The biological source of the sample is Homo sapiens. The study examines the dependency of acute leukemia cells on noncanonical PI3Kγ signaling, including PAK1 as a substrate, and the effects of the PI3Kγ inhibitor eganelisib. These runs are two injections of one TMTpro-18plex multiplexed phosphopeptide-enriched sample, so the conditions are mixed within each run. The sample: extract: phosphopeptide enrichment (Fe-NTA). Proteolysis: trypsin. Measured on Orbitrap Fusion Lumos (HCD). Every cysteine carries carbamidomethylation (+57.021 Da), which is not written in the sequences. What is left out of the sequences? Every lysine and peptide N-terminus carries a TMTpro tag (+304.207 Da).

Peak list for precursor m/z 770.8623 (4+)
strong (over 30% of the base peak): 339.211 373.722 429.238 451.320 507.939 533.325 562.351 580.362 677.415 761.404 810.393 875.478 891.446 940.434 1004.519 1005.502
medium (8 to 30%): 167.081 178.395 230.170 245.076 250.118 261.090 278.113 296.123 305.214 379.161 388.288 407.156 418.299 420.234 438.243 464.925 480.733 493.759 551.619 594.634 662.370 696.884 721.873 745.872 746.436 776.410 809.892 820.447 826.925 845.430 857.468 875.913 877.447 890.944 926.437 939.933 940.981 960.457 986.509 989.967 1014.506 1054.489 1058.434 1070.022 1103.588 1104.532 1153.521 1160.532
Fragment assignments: 451.320: y1+, 580.362: y2+, 677.415: y3+, 339.211: y3++, 418.299: b1+, 533.325: b2+, 662.370: b3+, 776.410: b4+, 1058.434: b6+, 745.872: b7++, 810.393: b8++, 875.913: b9++, 940.434: b10++, 989.967: b11++, 1054.489: b12++, 562.351: y2-H2O+, 746.436: y4-H3PO4+, 373.722: y4-H3PO4++, 875.478: y5-H3PO4+, 438.243: y5-H3PO4++, 1004.519: y6-H3PO4+, 1103.588: y7-H3PO4+, 845.430: b5-H3PO4+, 960.457: b6-H3PO4+, 696.884: b7-H3PO4++, 761.404: b8-H3PO4++, 826.925: b9-H3PO4++, 891.446: b10-H3PO4++, 940.981: b11-H3PO4++, 1005.502: b12-H3PO4++, 1070.022: b13-H3PO4++, 1153.521: b14-H3PO4++, 245.076: int DE, 261.090: int EM, 305.214: tag ion
Match: IDENS[Phospho]DKEMEVEES[Phospho]PEK
Estimated probability: 99%
PTMs: phosphorylation on S5 and phosphorylation on S14 | Formula: C105[13C]21H207N23[15N]6O52P2S | Calculated monoisotopic mass: 3079.4167 Da | Share of listed intensity explained: 71% | Protein: Formin-binding protein 4 (FNBP4, Q8N3X1) | Protein positions: 495-511 | Residues whose order the peaks leave open: S5-D6, E13-S14